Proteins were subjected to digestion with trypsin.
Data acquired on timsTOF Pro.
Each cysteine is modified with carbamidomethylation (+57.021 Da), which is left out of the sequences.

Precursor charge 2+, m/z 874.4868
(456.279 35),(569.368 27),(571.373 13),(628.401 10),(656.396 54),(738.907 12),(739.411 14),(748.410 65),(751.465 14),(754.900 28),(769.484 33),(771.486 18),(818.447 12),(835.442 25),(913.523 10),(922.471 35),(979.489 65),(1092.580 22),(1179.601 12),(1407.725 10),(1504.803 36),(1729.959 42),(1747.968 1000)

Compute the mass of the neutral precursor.
First m/z − 1.00728, then × 2: 1746.959 Da.

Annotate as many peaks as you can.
[(748.41, "y7"), (835.44, "y8 +S"), (922.47, "y9 +S"), (979.49, "y10 +G"), (1092.58, "y11 +L"), (1179.60, "y12 +S"), (1407.73, "y14 +DL"), (456.28, "b4"), (569.37, "b5 +L"), (656.40, "b6 +S"), (769.48, "b7 +L"), (913.52, "b9 +GS"), (1504.80, "b15"), (751.47, "b7-H2O"), (628.40, "a6"), (1747.97, "p")]

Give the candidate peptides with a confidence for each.
LKVDLSLGSSPAAQHPK
Estimated confidence: 99%

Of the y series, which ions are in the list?
y7, y8, y9, y10, y11, y12 and y14.

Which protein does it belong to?
Complement C3 isoform X1 (LOC106564830, A0A1S3L7F1, Salmo salar), residues 469 to 485; the same sequence is also encoded elsewhere (other genes: 1).

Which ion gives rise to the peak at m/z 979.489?
m/z 979.489 is due to y10, that is, the last 10 residues (GSSPAAQHPK), charge 1+.